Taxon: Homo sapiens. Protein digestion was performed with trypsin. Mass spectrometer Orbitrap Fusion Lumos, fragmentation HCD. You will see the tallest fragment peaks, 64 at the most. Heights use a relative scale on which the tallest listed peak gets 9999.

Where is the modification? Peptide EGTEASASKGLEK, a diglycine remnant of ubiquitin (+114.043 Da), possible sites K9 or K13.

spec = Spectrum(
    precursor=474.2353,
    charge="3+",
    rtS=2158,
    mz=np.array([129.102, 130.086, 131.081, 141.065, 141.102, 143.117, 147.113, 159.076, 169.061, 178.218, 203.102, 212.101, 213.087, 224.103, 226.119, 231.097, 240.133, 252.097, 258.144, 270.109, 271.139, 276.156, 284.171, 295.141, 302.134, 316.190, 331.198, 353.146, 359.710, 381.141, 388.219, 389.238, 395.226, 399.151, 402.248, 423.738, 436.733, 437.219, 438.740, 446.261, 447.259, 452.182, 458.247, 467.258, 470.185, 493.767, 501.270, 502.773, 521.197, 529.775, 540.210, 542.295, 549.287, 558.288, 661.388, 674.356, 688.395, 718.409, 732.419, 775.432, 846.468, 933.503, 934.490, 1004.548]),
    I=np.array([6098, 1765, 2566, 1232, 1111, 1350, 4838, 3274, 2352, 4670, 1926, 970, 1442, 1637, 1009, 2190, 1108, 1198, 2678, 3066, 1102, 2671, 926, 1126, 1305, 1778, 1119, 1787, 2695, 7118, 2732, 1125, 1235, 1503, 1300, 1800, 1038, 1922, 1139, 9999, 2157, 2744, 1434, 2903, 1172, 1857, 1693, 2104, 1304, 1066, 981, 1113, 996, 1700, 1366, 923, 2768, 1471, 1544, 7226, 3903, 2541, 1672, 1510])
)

Modification site K9, peptide EGTEASASK(+114.04)GLEK. The signal assigned to y1 at 147.113, y2 at 276.156 and y4 at 446.261 is compatible with K9 and not with K13.

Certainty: 0.99
Peak identities:
m/z 446.261: y4
m/z 775.432: y6
m/z 129.102: y1-H2O
m/z 147.113: y1
m/z 846.468: y7
m/z 159.076: a2
m/z 270.109: b3-H2O
m/z 467.258: y8++
m/z 688.395: y5
m/z 388.219: y6++
m/z 258.144: y2-H2O
m/z 276.156: y2
m/z 933.503: y8
m/z 169.061: b2-H2O
m/z 231.097: int TE
m/z 502.773: y9++
m/z 203.102: int TE-CO
m/z 493.767: y9-H2O++
m/z 423.738: y7++
m/z 130.086: y1-NH3
m/z 558.288: y10-H2O++
m/z 399.151: b4-H2O
m/z 213.087: int TE-H2O
m/z 458.247: y8-H2O++
m/z 302.134: int TEA
m/z 470.185: b5-H2O
m/z 389.238: y3
m/z 542.295: int K(+114.04)GLE